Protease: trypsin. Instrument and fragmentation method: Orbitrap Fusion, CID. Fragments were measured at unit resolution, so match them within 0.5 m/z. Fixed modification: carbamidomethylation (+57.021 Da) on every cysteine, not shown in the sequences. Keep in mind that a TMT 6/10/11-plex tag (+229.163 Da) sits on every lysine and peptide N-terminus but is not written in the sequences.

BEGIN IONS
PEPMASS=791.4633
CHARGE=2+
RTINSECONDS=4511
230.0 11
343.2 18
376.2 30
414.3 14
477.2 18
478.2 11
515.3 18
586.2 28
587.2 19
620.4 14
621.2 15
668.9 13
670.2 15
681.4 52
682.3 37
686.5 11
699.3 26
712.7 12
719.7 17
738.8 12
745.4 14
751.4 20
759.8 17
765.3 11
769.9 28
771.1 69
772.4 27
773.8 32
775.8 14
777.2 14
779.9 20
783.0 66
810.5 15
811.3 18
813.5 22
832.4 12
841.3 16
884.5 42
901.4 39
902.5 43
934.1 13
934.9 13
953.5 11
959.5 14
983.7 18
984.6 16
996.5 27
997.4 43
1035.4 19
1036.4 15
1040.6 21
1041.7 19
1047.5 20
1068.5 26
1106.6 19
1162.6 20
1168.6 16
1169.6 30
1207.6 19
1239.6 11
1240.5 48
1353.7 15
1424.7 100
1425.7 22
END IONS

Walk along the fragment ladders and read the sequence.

From precursor m/z 791.4633 and charge 2+, the neutral mass comes to 1580.912 Da.

y-ion series, C-terminus onward, starting at 19.018 (water plus a proton):
y1 376.2: +357.2 = K(+229.16)
y2 477.2: +101.0 = T
y4 681.4: +204.2 = perhaps F + G, or G + M(+15.99) (order unknown)
y5 810.5: +129.1 = E
y6 996.5: +186.0 = W
y8 1168.6: +172.1 = perhaps A + T, or D + G (order unknown)
y9 1239.6: +71.0 = A
Intact peptide (MH+) less the final y ion: 342.3 = L/I with the terminal +229.16

Beginning at a proton (1.007), read the b ions from the N-terminus:
b1 343.2: +342.2 = L/I with the terminal +229.16
b2 414.3: +71.1 = A
b3 515.3: +101.0 = T
b4 586.2: +70.9 = A
b5 772.4: +186.2 = W
b6 901.4: +129.0 = E

These singly charged ions give only part of the sequence: LATAWE[204.2 Da]TK. Any L could be I.

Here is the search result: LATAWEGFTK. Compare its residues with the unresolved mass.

- GF: calculated 204.090, observed 204.2
Peptide mass: 1580.897 Da (calculated).

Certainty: 0.99
Peak identities: 343.2: b1+, 376.2: y1+, 414.3: b2+, 477.2: y2+, 515.3: b3+, 586.2: b4+, 620.4: y9++, 681.4: y4+, 772.4: b5+, 810.5: y5+, 901.4: b6+, 996.5: y6+, 1168.6: y8+, 1239.6: y9+